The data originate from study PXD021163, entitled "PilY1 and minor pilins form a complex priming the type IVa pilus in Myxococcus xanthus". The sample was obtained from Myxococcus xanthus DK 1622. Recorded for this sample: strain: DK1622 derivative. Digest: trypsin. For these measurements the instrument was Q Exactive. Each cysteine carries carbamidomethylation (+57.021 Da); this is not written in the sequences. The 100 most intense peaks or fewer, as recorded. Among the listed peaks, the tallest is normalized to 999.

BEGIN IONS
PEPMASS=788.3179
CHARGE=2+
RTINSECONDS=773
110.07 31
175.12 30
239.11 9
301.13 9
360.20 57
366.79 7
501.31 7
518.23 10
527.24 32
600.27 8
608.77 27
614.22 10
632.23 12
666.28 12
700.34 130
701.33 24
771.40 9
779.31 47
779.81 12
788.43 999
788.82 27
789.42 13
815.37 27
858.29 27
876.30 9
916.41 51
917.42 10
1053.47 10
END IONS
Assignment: EDDYHTDPAGDAGGR
Assignment confidence: firm, 99%
Mods: none; Molecular formula: C63H90N20O28; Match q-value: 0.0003; Protein match: Superoxide dismutase [Cu-Zn] (sodC, Q1D024); Location: 169-183; Species: Myxococcus xanthus; Neutral mass: 1574.621 Da; Order taken from the database: E1-D2, P8-D11, A12-G14
Peak assignments: 700.34: y8, 360.20: y4, 916.41: y10, 779.31: prec-H2O++, 527.24: y11++, 110.07: H immonium, 175.12: y1, 858.29: b7-H2O, 815.37: y9, 608.77: y12++, 779.81: prec-H2O++ isotope, 666.28: y13++, 917.42: y10 isotope, 1053.47: y11, 518.23: y11-H2O++, 876.30: b7, 239.11: internal HT, 301.13: internal YH